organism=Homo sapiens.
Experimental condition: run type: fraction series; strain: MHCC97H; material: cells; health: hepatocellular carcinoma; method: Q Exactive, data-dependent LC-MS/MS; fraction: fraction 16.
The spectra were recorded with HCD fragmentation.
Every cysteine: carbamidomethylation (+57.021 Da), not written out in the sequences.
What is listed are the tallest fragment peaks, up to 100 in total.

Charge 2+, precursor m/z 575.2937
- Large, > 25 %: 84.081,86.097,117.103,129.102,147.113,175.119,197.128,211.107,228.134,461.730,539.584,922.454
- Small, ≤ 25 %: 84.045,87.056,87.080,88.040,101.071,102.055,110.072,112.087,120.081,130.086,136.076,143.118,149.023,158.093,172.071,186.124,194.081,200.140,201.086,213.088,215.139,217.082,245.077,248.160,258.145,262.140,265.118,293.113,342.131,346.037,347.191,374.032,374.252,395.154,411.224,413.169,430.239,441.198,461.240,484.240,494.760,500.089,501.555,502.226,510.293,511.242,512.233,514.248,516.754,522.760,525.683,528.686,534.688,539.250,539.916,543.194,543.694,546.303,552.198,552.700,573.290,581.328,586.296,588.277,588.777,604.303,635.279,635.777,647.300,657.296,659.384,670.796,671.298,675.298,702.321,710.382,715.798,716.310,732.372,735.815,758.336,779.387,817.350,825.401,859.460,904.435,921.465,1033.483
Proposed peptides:
  VQPN[Deamidated]EAVYTK (prob. 0.99)
Modified residues: deamidation on N4; Matched intensity: 46%; Neutral mass: 1148.573 Da; Residues whose order the peaks leave open: V1-Q2, N4-E5
Explained peaks: {"immonium E-18": 84.045, "immonium K-17": 84.081, "immonium Q": 101.071, "immonium E": 102.055, "y1-18": 129.102, "y1-17": 130.086, "immonium Y": 136.076, "y1": 147.113, "a2": 200.140, "b2-17": 211.107, "b2": 228.134, "y2": 248.160, "internal PN[Deamidated]E": 342.131, "y3": 411.224, "internal PN[Deamidated]EA": 413.169, "y8^2": 461.730, "y4": 510.293, "internal PN[Deamidated]EAV": 512.233, "y9-18^2": 516.754, "y5": 581.328, "internal PN[Deamidated]EAVY": 675.298, "y7": 825.401, "y8-18": 904.435, "y8": 922.454, "y9-17": 1033.483}